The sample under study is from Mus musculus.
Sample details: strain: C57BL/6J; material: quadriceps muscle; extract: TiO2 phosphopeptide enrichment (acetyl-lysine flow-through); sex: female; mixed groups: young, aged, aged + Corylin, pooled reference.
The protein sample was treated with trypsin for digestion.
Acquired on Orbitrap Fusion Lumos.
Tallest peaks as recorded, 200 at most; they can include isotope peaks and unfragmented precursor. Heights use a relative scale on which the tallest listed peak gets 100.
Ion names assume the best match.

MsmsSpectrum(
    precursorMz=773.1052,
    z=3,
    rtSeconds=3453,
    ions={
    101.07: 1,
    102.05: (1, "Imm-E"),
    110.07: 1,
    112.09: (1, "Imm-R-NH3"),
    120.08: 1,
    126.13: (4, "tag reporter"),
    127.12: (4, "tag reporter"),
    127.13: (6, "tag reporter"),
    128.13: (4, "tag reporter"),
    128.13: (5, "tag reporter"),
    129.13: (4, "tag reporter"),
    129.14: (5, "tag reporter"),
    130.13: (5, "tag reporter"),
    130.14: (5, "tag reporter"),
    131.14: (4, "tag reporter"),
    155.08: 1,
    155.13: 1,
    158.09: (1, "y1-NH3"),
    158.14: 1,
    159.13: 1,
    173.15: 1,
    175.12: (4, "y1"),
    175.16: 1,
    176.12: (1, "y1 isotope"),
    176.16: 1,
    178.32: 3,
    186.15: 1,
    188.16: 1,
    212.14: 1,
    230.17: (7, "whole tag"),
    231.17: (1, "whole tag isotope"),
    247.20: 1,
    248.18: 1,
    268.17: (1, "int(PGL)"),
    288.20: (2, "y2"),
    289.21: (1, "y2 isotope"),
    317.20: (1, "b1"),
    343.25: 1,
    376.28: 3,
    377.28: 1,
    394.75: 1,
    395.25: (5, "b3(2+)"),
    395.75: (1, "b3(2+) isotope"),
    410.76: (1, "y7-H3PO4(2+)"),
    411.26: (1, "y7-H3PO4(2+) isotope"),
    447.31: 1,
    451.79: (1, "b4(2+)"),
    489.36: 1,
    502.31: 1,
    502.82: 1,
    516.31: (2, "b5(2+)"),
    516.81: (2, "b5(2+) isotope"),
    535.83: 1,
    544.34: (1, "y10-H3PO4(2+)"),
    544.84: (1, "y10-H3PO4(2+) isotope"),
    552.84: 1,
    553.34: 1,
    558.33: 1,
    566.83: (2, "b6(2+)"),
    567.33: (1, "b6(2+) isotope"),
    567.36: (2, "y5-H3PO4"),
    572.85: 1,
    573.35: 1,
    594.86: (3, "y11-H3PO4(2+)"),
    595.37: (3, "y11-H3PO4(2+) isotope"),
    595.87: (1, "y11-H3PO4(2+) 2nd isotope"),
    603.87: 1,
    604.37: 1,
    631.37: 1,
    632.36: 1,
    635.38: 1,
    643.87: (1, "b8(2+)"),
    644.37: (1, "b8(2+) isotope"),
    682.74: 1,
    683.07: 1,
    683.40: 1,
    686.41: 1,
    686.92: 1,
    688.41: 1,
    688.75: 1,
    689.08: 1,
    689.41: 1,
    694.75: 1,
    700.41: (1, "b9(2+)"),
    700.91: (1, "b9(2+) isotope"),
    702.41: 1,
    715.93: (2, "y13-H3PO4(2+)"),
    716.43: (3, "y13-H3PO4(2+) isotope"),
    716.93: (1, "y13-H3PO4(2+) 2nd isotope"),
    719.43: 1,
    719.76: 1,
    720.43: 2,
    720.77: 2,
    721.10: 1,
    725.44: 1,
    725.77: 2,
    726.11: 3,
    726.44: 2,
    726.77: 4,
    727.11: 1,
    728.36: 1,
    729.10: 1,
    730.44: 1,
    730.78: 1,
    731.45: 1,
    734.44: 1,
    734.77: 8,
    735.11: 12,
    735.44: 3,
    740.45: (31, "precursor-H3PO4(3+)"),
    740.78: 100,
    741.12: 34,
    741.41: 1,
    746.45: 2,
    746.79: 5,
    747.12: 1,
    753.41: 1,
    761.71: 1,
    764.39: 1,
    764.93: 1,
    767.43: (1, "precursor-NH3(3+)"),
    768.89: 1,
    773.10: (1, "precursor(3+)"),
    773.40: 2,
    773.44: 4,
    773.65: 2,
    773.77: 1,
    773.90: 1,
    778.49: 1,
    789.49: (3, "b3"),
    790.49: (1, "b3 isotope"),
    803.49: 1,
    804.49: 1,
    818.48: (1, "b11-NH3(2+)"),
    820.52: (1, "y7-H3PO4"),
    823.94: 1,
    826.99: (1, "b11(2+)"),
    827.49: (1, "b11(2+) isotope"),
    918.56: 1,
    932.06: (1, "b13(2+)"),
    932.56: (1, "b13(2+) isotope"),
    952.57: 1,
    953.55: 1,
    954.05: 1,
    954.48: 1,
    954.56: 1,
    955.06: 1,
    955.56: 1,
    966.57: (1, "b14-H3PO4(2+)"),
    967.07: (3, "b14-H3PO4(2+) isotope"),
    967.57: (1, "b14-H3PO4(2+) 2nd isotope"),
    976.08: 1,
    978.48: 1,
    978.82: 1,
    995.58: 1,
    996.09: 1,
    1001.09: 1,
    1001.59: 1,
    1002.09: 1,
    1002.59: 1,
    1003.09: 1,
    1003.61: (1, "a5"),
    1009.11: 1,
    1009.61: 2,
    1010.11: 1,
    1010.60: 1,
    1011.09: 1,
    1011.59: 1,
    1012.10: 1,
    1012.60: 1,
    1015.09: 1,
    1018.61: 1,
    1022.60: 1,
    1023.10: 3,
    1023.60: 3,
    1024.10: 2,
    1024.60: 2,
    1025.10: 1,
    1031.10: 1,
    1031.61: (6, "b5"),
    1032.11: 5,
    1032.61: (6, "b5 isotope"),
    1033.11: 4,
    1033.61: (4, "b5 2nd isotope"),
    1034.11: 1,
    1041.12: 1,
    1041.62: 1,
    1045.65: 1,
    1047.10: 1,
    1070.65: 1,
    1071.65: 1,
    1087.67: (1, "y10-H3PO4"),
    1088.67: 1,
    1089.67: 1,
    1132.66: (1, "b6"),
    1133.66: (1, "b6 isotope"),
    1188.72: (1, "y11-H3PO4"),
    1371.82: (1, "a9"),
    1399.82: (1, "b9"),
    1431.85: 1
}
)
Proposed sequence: (tmt)-SK(tmt)DIETPGLPRPLS(ph)LR
Estimated probability: 0.99
Alternative assignments: nothing close
Modified residues: a TMT 6/10/11-plex tag on the N-terminus, a TMT 6/10/11-plex tag on K2 and phosphorylation on S14 | Formula: C94[13C]8H176N25[15N]2O31P | Monoisotopic mass: 2316.2972 Da | Error: -1.5 ppm | Intensity explained: 37% | Cleavages seen: 11 of 15 | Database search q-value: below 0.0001 | Source protein: Semaphorin-6C (Sema6c, Q9WTM3) | Location: 638-653 | Taxon: Mus musculus | Precursor neutral mass: 2316.294 Da